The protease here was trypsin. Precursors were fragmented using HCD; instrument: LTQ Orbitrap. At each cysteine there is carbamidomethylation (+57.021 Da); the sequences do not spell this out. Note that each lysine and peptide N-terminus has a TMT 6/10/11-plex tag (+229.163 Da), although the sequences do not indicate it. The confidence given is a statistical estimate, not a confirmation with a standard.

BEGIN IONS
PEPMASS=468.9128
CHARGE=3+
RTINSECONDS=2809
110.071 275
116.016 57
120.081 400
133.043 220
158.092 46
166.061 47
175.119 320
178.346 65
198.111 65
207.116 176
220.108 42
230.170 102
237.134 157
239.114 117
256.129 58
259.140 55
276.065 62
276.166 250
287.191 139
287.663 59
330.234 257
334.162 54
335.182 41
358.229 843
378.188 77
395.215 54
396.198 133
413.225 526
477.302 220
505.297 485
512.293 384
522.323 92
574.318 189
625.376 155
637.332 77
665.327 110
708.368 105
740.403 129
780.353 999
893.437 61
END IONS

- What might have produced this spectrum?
  1) GAFCDLVHTR: secure, 99%

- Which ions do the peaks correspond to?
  {"b5": 780.353, "b2": 358.229, "y3": 413.225, "b3": 505.297, "imm(F)": 120.081, "y4": 512.293, "y1": 175.119, "imm(H)": 110.071, "a2": 330.234, "y2": 276.166, "imm(C(cam))": 133.043, "a3": 477.302, "y3^2+": 207.116, "internal-VH": 237.134, "y5": 625.376, "b1": 287.191, "y3-NH3": 396.198, "y6": 740.403, "internal-HT": 239.114, "b4": 665.327, "tag ion": 230.170, "a4": 637.332, "y3-H2O^2+": 198.111, "internal-CD": 276.065, "b6": 893.437, "y2-NH3": 259.140, "y3-H2O": 395.215, "y1-NH3": 158.092}

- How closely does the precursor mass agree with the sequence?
  With a calculated m/z of 468.9134, the error comes to -1.2 ppm.

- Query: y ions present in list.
  y1, y2, y3, y4, y5 and y6.